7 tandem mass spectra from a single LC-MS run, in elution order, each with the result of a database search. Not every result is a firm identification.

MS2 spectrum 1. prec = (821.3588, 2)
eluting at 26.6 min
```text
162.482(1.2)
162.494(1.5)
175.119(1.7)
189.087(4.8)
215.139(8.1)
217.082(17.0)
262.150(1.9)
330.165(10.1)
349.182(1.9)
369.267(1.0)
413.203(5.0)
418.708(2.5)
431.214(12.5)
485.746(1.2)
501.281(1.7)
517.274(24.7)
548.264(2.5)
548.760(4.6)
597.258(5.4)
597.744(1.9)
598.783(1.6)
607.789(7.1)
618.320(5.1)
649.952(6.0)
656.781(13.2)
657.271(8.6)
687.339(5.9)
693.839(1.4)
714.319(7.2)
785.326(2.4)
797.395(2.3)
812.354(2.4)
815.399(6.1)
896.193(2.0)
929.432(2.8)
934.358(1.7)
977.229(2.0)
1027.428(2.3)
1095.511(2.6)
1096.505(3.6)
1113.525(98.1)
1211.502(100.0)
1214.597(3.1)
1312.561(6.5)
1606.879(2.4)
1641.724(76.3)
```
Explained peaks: y1 +R 175.119; y2 +S 262.150; y3 +S 349.182; y5 +PA 517.274; y6 +T 618.320; y7 +S[Phospho] 785.326; y9 +NQ 1027.428; y11 +PS 1211.502; y12 +T 1312.561; y12^2 656.781; b2 +SE 217.082; b3 +I 330.165; b4 +T 431.214; y7-98 687.339; y8-98 815.399; y9-98 929.432; y11-98 1113.525; y11-18^2 597.258; y11-17^2 597.744; y12-98 1214.597; y12-98^2 607.789; b4-18 413.203; a2 189.087; prec-18^2 812.354; int. IT 215.139
Peptide call: SEITPSNQS[Phospho]TPASSR - 95%
Chemical formula: C62H105N20O30P | Cleavages seen: 10 of 14 | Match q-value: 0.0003

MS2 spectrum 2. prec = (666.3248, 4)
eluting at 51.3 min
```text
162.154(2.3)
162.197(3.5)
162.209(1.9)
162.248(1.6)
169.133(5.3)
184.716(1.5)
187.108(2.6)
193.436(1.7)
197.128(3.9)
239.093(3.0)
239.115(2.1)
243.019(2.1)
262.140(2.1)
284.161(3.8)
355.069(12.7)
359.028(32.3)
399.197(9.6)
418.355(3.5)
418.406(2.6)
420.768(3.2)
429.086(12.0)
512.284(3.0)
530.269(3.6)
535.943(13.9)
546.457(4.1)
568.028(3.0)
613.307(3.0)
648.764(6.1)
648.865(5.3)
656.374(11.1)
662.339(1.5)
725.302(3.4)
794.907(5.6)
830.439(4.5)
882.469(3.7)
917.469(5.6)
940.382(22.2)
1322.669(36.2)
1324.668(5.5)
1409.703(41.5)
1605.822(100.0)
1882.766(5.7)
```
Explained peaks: y2 +DK 262.140; y3 +H 399.197; y4 +I 512.284; y7 +EQL 882.469; y10^2 +SQQ 613.307; y11 +P 1322.669; y12 +S 1409.703; y14 +PV 1605.822; y14^3 535.943; y14-17^2 794.907; b6-17 725.302; b8-18 940.382; int. VP-28 169.133; int. SV 187.108; int. VP 197.128; int. SVP 284.161
Peptide call: EEKPEEESVPVSPSQQEQLIHDK - 90%
Chemical formula: C113H180N30O44 | Cleavages seen: 8 of 22 | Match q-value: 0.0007

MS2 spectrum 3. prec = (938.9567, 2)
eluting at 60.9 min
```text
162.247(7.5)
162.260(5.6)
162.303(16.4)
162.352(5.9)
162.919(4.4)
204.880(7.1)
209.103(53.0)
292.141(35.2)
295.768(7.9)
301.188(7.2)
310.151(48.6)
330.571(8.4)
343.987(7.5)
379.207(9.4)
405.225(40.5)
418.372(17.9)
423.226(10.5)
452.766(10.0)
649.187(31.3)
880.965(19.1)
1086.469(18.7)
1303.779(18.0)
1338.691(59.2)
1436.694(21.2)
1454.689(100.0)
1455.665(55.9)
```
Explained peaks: y3 +PGK 301.188; y10 1086.469; y14 1454.689; b2 +AH 209.103; b3 +T 310.151; b3-18 292.141; b4-18 405.225
Peptide call: AHTLPATVSLTTES[Phospho]SPGK - 30%; else AHTLPATVSLTTESS[Phospho]PGK - 25%; else AHTLPATVSLTT[Phospho]ESSPGK - 15%; else AHTLPATVS[Phospho]LTTESSPGK - 10%
Too few site-determining ions to place the modification firmly.

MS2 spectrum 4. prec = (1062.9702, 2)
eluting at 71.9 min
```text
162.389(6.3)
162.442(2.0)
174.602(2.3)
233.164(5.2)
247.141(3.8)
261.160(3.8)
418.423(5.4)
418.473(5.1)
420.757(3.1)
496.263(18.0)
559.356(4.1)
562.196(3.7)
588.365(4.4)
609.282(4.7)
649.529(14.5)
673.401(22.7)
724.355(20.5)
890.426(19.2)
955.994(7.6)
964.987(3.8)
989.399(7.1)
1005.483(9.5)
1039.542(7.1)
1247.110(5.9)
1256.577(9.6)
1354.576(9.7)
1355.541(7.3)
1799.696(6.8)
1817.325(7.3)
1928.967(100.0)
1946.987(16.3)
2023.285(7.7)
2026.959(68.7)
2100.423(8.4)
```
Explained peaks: y4 496.263; y6 +PM 724.355; b2 +FI 261.160; b5 +LGK 559.356; b6 +N 673.401; y8-98 890.426; a2 233.164
Peptide call: FILGKNPS[Phospho]EAPS[Phospho]PMPSHR - 90%
Chemical formula: C87H139N25O31P2S | Cleavages seen: 5 of 17 | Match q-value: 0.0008

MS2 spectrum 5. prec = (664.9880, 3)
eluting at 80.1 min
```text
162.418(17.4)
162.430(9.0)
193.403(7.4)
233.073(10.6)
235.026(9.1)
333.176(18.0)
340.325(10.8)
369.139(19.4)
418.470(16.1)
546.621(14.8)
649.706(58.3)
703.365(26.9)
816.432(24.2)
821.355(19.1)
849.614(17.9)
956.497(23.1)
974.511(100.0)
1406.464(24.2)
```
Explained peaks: y3 +GEK 333.176; y6 +QEL 703.365; y7 +L 816.432; y9 +GT 974.511; y9-18 956.497; b3-17 369.139
Peptide call: QEQIDNQYGTLQELGEK - 90%
Chemical formula: C84H133N23O33 | Cleavages seen: 4 of 16 | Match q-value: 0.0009 | From protein: Spectrin alpha chain, non-erythrocytic 1 isoform X4 (sptan1, A0A6P6IWZ1)

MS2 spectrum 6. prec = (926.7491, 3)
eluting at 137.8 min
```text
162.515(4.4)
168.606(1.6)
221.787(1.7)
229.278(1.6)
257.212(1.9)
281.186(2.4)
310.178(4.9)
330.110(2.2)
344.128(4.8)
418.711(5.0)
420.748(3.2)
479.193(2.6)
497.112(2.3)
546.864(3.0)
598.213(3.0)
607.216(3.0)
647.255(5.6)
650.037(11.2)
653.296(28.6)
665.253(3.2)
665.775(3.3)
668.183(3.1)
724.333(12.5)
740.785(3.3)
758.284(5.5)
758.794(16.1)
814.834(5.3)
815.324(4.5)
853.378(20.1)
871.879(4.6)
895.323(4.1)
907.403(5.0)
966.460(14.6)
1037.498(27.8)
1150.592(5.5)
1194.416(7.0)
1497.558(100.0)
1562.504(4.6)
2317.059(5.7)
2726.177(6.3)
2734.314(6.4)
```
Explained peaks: y2 +YK 310.178; y5 +PMD 653.296; y6 +A 724.333; y7 +E 853.378; y8 +L 966.460; y9 +A 1037.498; y10 +L 1150.592; b11^2 665.253; b13^2 +AD 758.284; b14^2 +L 814.834; b10-17^2 607.216; b13-18 1497.558; int. PMD 344.128
Peptide call: EHS[Phospho]NEHVTESVADLLALEAPMDYK - 60%; else EHSNEHVTES[Phospho]VADLLALEAPMDYK - 20%; else EHSNEHVT[Phospho]ESVADLLALEAPMDYK - 10%
Too few site-determining ions to place the modification firmly.

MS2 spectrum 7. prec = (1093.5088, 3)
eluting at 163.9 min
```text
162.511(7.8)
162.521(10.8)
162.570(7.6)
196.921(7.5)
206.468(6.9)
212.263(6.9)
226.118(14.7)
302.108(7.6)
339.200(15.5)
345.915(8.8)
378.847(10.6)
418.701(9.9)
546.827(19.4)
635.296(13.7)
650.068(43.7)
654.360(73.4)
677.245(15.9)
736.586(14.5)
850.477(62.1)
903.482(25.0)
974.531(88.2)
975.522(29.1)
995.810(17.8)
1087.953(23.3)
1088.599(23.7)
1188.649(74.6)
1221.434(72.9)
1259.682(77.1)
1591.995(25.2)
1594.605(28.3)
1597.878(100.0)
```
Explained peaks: y9 903.482; y10 +A 974.531; y12 +TL 1188.649; y13 +A 1259.682; y16 +PQL 1597.878; b11 1221.434; b14 +MLE 1594.605; b20-17^2 1087.953; int. PQ 226.118
Peptide call: HSHM[Oxidation]SSSGS[Phospho]INMLESPQLATLADDVTAALAK - 10%; else HSHM[Oxidation]S[Phospho]SSGSINMLESPQLATLADDVTAALAK - 10%; else HSHM[Oxidation]SS[Phospho]SGSINMLESPQLATLADDVTAALAK - 10%; else HSHM[Oxidation]SSS[Phospho]GSINMLESPQLATLADDVTAALAK - 10%
Too few site-determining ions to place the modification firmly.

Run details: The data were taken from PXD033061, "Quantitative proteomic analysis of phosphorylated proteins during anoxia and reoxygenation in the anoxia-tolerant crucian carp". The sample was sourced from Carassius carassius. Sample conditions: material: brain; extract: phosphopeptides (TiO2 enrichment). Cleaved with trypsin. Run on Q Exactive.